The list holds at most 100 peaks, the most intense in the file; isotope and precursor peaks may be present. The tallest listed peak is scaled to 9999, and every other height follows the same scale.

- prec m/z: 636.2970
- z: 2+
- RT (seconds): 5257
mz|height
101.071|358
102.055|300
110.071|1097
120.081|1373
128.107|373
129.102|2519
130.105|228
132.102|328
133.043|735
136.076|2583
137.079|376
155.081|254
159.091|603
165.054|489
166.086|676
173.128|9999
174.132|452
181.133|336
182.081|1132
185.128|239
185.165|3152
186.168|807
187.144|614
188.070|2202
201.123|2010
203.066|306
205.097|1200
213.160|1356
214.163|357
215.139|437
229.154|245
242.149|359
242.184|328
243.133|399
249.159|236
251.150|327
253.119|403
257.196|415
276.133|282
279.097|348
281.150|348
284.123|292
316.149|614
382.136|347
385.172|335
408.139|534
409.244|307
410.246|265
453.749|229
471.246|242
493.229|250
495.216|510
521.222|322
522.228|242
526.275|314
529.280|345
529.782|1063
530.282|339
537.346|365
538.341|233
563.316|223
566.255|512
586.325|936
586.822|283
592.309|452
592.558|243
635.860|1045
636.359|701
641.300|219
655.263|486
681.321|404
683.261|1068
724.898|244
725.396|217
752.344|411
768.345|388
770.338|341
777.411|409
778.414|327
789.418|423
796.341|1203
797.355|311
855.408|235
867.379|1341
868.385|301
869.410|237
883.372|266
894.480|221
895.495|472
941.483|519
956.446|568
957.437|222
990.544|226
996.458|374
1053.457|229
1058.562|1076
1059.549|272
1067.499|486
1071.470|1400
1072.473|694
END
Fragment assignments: E immonium 102.055, H immonium 110.071, W immonium 159.091, a2 173.128, a2 isotope 174.132, b2 201.123, y1 205.097, y2 276.133, b3 316.149, int(EDH) 382.136, b4-H2O 385.172, int(EDHL) 495.216, y4 526.275, y5 641.300, y6 770.338, y7 869.410, b8 883.372, y8 956.446, b9 996.458, y9-H2O 1053.457, b10 1067.499, y9 1071.470, y9 isotope 1072.473
Peptide: SIDSVEDHLAW
Certainty: 99%
Mods: none | Calculated mass: 1270.5830 Da | Precursor error: -2.8 ppm | Matched intensity: 34% | Bonds covered: 9 of 10 | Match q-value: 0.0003 | Species: Homo sapiens

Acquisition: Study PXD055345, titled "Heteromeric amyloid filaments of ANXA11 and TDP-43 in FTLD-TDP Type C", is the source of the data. The sample comes from Homo sapiens. Conditions of this sample: material: prefrontal cortex, sarkosyl-insoluble filament extract; clinical group: FTLD-TDP type C; extract: sarkosyl-insoluble, chymotrypsin digest; fraction: 2. Proteins were proteolysed with chymotrypsin. MS/MS on Q Exactive Plus, fragmentation by HCD.